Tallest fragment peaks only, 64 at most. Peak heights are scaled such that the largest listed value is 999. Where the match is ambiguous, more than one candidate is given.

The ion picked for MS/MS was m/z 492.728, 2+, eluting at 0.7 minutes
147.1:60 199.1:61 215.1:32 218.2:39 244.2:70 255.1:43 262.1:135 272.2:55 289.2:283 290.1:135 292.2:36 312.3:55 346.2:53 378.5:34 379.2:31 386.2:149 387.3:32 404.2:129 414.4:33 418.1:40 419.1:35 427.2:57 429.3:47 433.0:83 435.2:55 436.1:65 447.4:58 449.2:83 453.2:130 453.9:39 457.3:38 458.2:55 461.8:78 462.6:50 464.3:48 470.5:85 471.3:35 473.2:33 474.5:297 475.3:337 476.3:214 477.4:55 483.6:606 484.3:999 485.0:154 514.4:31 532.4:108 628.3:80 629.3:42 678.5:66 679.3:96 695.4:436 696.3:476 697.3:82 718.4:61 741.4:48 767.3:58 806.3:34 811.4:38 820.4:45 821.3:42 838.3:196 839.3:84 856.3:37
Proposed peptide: C[Carbamidomethyl]EYKDAAK (near certain, 99%)
Modified residues: carbamidomethylation on C1; Chemical formula: C41H65N11O15S; Theoretical neutral mass: 983.4382 Da; Share of listed intensity explained: 46%; Bond coverage: 6 of 7; Source protein: Kininogen-1 (KNG1, P01042); Residues: 94-101; Protein's organism: Homo sapiens; Precursor neutral mass: 983.441 Da; Order taken from the database: C1-E2
Matched peaks:
  483.6 prec-H2O++
  696.3 b5+
  695.4 y6+
  289.2 y3+
  838.3 b7+
  386.2 y4-H2O+
  290.1 b2+
  262.1 a2+
  453.2 b3+
  404.2 y4+
  532.4 y5+
  679.3 b5-NH3+
  839.3 b7+ 13C
  697.3 b5+ 13C
  147.1 y1+
  767.3 b6+
  435.2 b3-H2O+
  820.4 b7-H2O+
  218.2 y2+
  514.4 y5-H2O+

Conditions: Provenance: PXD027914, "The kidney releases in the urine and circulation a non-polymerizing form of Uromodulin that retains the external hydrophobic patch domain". Sample species: Homo sapiens. Sample conditions: method: Orbitrap Fusion Lumos, trypsin digest, CID. The digesting enzyme was trypsin. Ions fragmented via CID. The fragment scans are low resolution (about ±0.5 m/z).